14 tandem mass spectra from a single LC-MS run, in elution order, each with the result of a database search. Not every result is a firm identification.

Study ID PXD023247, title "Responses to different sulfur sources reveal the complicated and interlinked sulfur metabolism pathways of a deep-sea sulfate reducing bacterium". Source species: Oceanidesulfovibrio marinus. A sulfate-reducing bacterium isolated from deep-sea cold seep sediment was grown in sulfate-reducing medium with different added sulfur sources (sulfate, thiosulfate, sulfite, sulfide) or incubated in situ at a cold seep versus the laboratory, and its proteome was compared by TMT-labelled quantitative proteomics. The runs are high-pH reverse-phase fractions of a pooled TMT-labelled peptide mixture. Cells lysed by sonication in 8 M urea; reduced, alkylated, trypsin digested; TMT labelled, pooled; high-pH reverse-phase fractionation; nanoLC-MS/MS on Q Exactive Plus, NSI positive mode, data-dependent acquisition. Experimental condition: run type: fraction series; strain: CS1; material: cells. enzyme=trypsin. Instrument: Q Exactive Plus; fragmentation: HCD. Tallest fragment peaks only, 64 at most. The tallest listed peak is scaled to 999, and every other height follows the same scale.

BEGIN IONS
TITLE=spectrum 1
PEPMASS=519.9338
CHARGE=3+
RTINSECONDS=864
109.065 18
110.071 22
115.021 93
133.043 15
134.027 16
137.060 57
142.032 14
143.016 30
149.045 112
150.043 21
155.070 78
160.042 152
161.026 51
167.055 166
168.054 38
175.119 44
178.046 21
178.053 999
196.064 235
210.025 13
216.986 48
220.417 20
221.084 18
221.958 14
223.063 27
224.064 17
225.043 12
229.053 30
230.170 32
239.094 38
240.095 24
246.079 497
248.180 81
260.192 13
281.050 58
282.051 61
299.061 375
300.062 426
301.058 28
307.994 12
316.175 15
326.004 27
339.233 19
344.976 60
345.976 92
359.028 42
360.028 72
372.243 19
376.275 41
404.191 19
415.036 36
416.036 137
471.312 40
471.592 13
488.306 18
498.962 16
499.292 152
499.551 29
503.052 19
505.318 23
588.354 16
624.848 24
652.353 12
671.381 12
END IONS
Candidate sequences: {"[+229.1629]-AAVC[+57.0215]QM[+15.9949]M[+15.9949]EK[+229.1629]": 0.90}
Explained intensity: 4%
Assigned peaks:
133.043,Imm-C(cam)
230.170,cleaved tag
372.243,b(2)
376.275,y(1)
471.312,b(3)
505.318,y(2)
588.354,y(3)-CH4SO
652.353,y(3)

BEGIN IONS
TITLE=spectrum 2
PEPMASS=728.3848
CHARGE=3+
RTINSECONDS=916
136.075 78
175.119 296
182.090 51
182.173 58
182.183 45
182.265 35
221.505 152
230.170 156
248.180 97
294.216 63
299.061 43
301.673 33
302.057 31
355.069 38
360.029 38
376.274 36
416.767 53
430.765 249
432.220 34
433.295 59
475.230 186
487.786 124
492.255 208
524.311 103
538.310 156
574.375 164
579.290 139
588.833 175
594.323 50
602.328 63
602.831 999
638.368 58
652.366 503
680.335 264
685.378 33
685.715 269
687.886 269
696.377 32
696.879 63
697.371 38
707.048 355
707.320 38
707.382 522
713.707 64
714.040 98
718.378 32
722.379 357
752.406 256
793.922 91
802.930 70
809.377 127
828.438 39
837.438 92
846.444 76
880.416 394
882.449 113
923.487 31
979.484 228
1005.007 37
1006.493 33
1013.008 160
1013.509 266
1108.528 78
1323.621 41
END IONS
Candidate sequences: {"[+229.1629]-K[+229.1629]GSENTEVAETSPGYR": 0.99}
Explained intensity: 61%
Assigned peaks:
136.075,Imm-Y
175.119,y(1)
230.170,cleaved tag
294.216,b(1)++
430.765,b(4)++
475.230,y(4)-NH3
487.786,b(5)++
492.255,y(4)
538.310,b(6)++
579.290,y(5)
594.323,b(7)-NH3++
602.831,b(7)++
652.366,b(8)++
680.335,y(6)
687.886,b(9)++
722.379,precursor-H2O+++
752.406,b(10)++
793.922,b(11)-H2O++
802.930,b(11)++
809.377,y(7)
837.438,b(12)-H2O++
846.444,b(12)++
880.416,y(8)
923.487,b(14)++
979.484,y(9)
1005.007,b(15)++
1108.528,y(10)
1323.621,y(12)

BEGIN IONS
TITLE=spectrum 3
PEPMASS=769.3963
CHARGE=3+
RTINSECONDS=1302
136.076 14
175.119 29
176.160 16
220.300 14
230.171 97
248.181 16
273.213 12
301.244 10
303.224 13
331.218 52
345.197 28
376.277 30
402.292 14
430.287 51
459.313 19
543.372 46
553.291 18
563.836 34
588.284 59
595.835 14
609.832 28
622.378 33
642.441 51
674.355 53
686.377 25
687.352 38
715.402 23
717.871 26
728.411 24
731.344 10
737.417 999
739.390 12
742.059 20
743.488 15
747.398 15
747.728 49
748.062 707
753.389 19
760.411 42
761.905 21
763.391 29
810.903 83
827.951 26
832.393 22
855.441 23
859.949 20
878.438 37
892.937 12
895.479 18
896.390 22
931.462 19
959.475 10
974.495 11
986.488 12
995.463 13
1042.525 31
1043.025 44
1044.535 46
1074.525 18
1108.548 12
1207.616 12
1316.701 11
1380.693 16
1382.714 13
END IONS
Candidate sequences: {"[+229.1629]-DQDK[+229.1629]C[+57.0215]IESADYM[+15.9949]K[+229.1629]": 0.90}
Explained intensity: 40%
Assigned peaks:
136.076,Imm-Y
230.171,cleaved tag
345.197,b(1)
376.277,y(1)
459.313,y(2)-CH4SO
553.291,b(5)++
588.284,b(3)
609.832,b(6)++
622.378,y(3)-CH4SO
674.355,b(7)++
686.377,y(3)
717.871,b(8)++
748.062,precursor-CH4SO+++
753.389,b(9)++
763.391,precursor-H2O+++
810.903,b(10)++
827.951,y(10)-CH4SO++
859.949,y(10)++
895.479,y(6)-CH4SO
959.475,y(6)

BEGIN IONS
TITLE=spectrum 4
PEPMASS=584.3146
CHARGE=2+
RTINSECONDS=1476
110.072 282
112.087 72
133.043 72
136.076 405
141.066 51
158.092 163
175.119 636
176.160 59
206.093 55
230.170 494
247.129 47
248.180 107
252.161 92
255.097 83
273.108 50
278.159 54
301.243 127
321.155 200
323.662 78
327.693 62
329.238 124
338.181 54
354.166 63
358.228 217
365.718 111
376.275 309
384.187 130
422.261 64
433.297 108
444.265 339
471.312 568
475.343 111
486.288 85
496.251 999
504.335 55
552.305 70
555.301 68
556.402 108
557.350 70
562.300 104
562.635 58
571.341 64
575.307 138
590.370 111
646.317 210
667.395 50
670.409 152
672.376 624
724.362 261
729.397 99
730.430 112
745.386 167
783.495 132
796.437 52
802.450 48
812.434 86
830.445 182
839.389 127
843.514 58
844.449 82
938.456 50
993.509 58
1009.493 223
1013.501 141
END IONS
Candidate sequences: {"[+229.1629]-VDLDGTYR": 0.99}
Explained intensity: 52%
Assigned peaks:
112.087,Imm-R-NH3
136.076,Imm-Y
158.092,y(1)-NH3
175.119,y(1)
230.170,cleaved tag
301.243,a(1)
321.155,y(2)-NH3
329.238,b(1)
338.181,y(2)
444.265,b(2)
496.251,y(4)
557.350,b(3)
575.307,precursor-H2O++
672.376,b(4)
724.362,y(6)
729.397,b(5)
802.450,a(6)
812.434,b(6)-H2O
830.445,b(6)
839.389,y(7)
993.509,b(7)

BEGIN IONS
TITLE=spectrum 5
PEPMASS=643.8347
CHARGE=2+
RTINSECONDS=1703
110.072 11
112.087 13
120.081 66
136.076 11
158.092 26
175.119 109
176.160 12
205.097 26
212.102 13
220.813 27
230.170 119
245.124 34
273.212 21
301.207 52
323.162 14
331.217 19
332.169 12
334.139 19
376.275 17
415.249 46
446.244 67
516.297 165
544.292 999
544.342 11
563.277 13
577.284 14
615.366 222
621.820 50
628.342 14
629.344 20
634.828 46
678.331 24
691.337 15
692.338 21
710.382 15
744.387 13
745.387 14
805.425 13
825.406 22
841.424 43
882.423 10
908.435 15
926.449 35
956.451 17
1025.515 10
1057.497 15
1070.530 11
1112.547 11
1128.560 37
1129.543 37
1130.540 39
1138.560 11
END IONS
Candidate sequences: {"[+229.1629]-TDMTFTVSR": 0.99}
Explained intensity: 26%
Assigned peaks:
112.087,Imm-R-NH3
120.081,Imm-F
158.092,y(1)-NH3
175.119,y(1)
230.170,cleaved tag
245.124,y(2)-NH3
331.217,b(1)
446.244,b(2)
577.284,b(3)
634.828,precursor-H2O++
678.331,b(4)
710.382,y(6)
825.406,b(5)
841.424,y(7)
908.435,b(6)-H2O
926.449,b(6)
956.451,y(8)
1025.515,b(7)
1112.547,b(8)

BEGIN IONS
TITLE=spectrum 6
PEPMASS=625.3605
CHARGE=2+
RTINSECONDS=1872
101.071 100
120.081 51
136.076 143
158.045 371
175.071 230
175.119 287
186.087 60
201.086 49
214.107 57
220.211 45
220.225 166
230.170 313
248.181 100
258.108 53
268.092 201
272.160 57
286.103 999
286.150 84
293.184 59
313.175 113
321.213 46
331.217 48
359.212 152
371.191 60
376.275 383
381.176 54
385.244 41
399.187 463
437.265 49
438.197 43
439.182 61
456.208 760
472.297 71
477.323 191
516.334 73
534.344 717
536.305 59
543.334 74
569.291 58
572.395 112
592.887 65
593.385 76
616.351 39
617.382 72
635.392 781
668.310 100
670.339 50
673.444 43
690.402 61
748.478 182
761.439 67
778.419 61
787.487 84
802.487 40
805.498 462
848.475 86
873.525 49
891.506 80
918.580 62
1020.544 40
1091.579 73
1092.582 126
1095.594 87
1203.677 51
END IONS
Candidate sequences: {"[+229.1629]-ELAFASVQR": 0.90}
Explained intensity: 16%
Assigned peaks:
101.071,Imm-Q
120.081,Imm-F
175.119,y(1)
230.170,cleaved tag
286.150,y(2)-NH3
331.217,a(1)
359.212,b(1)
472.297,b(2)
543.334,b(3)
616.351,precursor-H2O++
690.402,b(4)
761.439,b(5)
778.419,y(7)
848.475,b(6)
891.506,y(8)

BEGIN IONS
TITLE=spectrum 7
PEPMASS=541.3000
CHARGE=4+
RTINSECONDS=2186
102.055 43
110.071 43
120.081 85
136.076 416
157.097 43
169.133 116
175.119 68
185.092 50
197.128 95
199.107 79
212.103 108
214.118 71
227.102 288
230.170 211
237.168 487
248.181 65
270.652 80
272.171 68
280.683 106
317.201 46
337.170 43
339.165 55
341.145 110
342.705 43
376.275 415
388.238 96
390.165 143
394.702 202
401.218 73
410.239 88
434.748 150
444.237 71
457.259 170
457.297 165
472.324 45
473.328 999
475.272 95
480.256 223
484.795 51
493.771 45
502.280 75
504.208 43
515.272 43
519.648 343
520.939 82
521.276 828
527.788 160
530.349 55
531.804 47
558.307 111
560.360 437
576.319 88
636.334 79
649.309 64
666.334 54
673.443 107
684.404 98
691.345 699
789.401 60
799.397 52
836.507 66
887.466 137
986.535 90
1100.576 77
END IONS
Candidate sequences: {"[+229.1629]-SASTDPVVNPEYISPK[+229.1629]": 0.99}
Explained intensity: 65%
Assigned peaks:
102.055,Imm-E
136.076,Imm-Y
157.097,int SP-CO
169.133,int PV-CO
185.092,int SP
197.128,int PV
199.107,int PE-CO
212.103,int NP
214.118,int VN
227.102,int PE
230.170,cleaved tag
237.168,y(2)++
272.171,y(3)-NH3++
280.683,y(3)++
317.201,b(1)
341.145,int NPE
376.275,y(1)
388.238,b(2)
390.165,int PEY
410.239,y(5)-NH3++
457.259,b(3)-H2O
473.328,y(2)
475.272,b(3)
504.208,int NPEY
531.804,y(7)++
558.307,b(4)-H2O
560.360,y(3)
576.319,b(4)
636.334,int PVVNPE
673.443,y(4)
691.345,b(5)
836.507,y(5)
887.466,b(7)
986.535,b(8)
1100.576,b(9)

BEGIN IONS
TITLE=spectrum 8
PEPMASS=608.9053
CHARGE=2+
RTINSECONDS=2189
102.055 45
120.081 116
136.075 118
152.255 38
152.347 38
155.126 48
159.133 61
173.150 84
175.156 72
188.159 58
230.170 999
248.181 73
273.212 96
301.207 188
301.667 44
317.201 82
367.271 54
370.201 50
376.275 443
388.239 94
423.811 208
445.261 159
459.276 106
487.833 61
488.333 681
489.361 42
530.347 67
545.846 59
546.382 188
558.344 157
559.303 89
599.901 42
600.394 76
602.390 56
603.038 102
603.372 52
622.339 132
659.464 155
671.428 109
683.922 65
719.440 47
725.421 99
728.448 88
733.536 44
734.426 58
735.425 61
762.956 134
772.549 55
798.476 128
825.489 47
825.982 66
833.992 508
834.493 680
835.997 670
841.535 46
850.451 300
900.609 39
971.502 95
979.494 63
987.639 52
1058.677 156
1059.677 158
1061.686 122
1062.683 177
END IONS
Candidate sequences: {"[+229.1629]-SQILGLK[+229.1629]": 0.99}
Explained intensity: 30%
Assigned peaks:
230.170,cleaved tag
317.201,b(1)
376.275,y(1)
445.261,b(2)
489.361,y(2)
530.347,a(3)
546.382,y(3)
558.344,b(3)
599.901,precursor-H2O++
600.394,precursor-NH3++
659.464,y(4)
671.428,b(4)
728.448,b(5)
772.549,y(5)
841.535,b(6)
900.609,y(6)
Probably mixed in: [+229.1629]-ASAYLDELK[+229.1629]K[+229.1629], 3+, precursor 609.04. Ions: b(2) 388.239, b(3) 459.276, b(4) 622.339, y(2) 733.536, b(5) 735.425, b(6) 850.451, b(7) 979.494

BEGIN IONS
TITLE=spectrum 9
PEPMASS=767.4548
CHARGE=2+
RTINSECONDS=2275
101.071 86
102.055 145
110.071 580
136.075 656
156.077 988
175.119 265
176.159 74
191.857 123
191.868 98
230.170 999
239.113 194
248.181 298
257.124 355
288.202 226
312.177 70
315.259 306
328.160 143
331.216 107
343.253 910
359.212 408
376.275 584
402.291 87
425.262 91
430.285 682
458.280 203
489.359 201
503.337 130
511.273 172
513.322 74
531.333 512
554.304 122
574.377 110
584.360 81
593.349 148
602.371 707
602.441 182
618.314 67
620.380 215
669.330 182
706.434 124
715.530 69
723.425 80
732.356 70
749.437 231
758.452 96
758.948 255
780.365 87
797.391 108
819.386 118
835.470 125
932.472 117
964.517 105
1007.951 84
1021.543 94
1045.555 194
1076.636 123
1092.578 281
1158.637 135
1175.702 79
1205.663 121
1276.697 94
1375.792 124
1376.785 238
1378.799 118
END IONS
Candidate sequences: {"[+229.1629]-EVC[+57.0215]NSILIK[+229.1629]": 0.90}
Explained intensity: 33%
Assigned peaks:
102.055,Imm-E
230.170,cleaved tag
331.216,a(1)
359.212,b(1)
376.275,y(1)
430.285,a(2)
458.280,b(2)
489.359,y(2)
602.441,y(3)
618.314,b(3)
715.530,y(4)
732.356,b(4)
758.452,precursor-H2O++
758.948,precursor-NH3++
819.386,b(5)
932.472,b(6)
1045.555,b(7)
1076.636,y(7)
1158.637,b(8)
1175.702,y(8)

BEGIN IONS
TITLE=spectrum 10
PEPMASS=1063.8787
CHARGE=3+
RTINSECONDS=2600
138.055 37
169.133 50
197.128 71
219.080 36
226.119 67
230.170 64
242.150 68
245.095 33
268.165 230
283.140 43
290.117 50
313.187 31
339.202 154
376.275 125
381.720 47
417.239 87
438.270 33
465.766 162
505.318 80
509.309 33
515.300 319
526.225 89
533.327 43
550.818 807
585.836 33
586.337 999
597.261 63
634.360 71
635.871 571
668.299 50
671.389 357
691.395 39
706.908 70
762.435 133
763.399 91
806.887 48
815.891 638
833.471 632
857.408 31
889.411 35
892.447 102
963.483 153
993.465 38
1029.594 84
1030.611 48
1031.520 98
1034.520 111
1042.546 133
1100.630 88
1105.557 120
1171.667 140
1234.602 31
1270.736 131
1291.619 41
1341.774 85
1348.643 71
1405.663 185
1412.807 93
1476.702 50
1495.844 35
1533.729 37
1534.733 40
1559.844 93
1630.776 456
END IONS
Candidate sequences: {"[+229.1629]-FGVSAAAPVAAVAAM[+15.9949]PGAGGGEAAAEEEEK[+229.1629]": 0.99}
Explained intensity: 57%
Assigned peaks:
169.133,int PV-CO
197.128,int PV
219.080,int AM[+15.9949]
226.119,int PGA
230.170,cleaved tag
242.150,int VAA
245.095,int M[+15.9949]P
268.165,int APV
283.140,int PGAG
290.117,int AAM[+15.9949]
313.187,int AAVA
339.202,int AAPV
376.275,y(1)
438.270,int PVAAV
505.318,y(2)
509.309,int PVAAVA
533.327,b(3)
634.360,y(3)
691.395,b(5)
762.435,b(6)
763.399,y(4)
806.887,y(15)-H2O++
815.891,y(15)++
833.471,b(7)
857.408,y(16)-CH4SO++
889.411,y(16)++
892.447,y(5)
963.483,y(6)
1029.594,b(9)
1034.520,y(7)
1042.546,precursor-CH4SO+++
1100.630,b(10)
1105.557,y(8)
1171.667,b(11)
1234.602,y(9)
1270.736,b(12)
1291.619,y(10)
1341.774,b(13)
1348.643,y(11)
1405.663,y(12)
1412.807,b(14)
1476.702,y(13)
1495.844,b(15)-CH4SO
1533.729,y(14)
1534.733,y(14) iso1
1559.844,b(15)
1630.776,y(15)

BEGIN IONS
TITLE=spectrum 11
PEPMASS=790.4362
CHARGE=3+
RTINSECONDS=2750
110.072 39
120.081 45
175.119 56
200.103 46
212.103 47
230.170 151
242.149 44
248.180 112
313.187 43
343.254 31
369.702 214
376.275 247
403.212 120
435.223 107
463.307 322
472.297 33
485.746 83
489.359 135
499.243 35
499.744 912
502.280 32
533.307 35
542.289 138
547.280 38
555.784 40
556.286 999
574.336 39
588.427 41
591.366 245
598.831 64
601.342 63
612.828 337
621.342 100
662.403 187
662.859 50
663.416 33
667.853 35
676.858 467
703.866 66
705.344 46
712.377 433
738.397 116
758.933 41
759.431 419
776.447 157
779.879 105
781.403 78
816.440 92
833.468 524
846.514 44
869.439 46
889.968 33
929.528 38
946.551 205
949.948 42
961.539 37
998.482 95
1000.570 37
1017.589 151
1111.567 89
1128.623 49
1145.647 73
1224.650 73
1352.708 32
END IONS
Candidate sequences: {"[+229.1629]-LEEHMELLQALGNAQSK[+229.1629]": 0.99}
Explained intensity: 77%
Assigned peaks:
110.072,Imm-H
200.103,int QA
230.170,cleaved tag
242.149,int LQ
313.187,int LQA
343.254,b(1)
369.702,b(4)++
376.275,y(1)
435.223,b(5)++
463.307,y(2)
472.297,b(2)
499.744,b(6)++
547.280,b(7)-H2O++
556.286,b(7)++
574.336,y(3)-NH3
591.366,y(3)
601.342,b(3)
612.828,b(8)++
662.403,y(4)
667.853,b(9)-H2O++
676.858,b(9)++
703.866,b(10)-NH3++
712.377,b(10)++
738.397,b(4)
776.447,y(5)
833.468,y(6)
869.439,b(5)
889.968,b(14)++
929.528,y(7)-NH3
946.551,y(7)
998.482,b(6)
1000.570,y(8)-NH3
1017.589,y(8)
1111.567,b(7)
1128.623,y(9)-NH3
1145.647,y(9)
1224.650,b(8)
1352.708,b(9)

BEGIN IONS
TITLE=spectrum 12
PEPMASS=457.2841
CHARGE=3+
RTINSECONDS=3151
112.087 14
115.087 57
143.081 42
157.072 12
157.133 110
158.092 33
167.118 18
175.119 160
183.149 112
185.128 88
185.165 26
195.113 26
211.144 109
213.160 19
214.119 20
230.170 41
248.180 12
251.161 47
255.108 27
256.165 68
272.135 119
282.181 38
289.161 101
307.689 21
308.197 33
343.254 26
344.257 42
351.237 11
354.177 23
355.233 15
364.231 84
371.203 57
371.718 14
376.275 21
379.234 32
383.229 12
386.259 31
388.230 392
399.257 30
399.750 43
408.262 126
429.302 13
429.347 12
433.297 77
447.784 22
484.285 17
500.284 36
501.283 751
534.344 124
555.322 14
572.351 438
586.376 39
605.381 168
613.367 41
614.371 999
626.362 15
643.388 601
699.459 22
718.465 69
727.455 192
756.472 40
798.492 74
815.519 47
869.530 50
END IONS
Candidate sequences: {"[+229.1629]-GVDIIAAIVNR": 0.99}
Explained intensity: 76%
Assigned peaks:
112.087,Imm-R-NH3
115.087,int AA-CO
143.081,int AA
157.133,int IA-CO
158.092,y(1)-NH3
175.119,y(1)
185.128,int IA
185.165,int IV-CO
213.160,int IV
214.119,int VN
230.170,cleaved tag
251.161,y(4)++
256.165,int IAA
272.135,y(2)-NH3
289.161,y(2)
355.233,int AAIV
371.203,y(3)-NH3
386.259,b(2)
388.230,y(3)
484.285,y(4)-NH3
501.283,b(3)
555.322,y(5)-NH3
572.351,y(5)
586.376,a(4)
614.371,b(4)
626.362,y(6)-NH3
643.388,y(6)
699.459,a(5)
727.455,b(5)
756.472,y(7)
798.492,b(6)
869.530,b(7)

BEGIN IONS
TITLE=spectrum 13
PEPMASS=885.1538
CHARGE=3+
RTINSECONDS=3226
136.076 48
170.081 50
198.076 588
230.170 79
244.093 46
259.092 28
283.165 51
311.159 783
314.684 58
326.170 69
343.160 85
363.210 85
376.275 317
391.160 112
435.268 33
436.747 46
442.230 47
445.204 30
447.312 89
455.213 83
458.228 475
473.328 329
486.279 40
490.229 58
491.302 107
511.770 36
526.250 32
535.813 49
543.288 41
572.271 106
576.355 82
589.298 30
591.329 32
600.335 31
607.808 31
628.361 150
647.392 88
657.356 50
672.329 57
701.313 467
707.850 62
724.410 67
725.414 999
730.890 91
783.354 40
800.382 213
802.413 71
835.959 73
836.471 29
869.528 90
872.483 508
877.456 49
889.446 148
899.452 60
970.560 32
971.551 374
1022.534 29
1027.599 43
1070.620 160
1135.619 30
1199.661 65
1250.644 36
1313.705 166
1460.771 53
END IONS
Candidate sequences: {"[+229.1629]-DESGALSPVEEALVGTPIADPK[+229.1629]": 0.90}
Explained intensity: 13%
Assigned peaks:
230.170,cleaved tag
376.275,y(1)
435.268,y(6)++
473.328,y(2)
802.413,b(6)
869.528,y(6)
889.446,b(7)
1027.599,y(8)

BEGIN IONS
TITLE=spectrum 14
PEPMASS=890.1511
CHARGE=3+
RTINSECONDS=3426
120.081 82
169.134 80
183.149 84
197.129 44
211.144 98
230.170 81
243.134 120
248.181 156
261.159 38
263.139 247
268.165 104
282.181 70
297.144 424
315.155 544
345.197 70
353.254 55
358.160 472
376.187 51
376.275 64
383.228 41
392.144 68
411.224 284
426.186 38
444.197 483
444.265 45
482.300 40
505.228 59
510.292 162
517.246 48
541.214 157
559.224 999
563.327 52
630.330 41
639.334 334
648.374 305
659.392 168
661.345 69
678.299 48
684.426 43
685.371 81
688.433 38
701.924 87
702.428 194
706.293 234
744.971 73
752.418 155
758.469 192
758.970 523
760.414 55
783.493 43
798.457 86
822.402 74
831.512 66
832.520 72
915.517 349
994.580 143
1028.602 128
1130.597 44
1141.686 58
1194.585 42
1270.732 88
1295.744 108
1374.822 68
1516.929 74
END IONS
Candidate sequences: {"[+229.1629]-GVLNAVDNINGEIAEAVVGMNAIR": 0.60}
Assigned peaks:
230.170,cleaved tag
661.345,y(6)
684.426,b(5)
760.414,y(7)
783.493,b(6)
1130.597,y(11)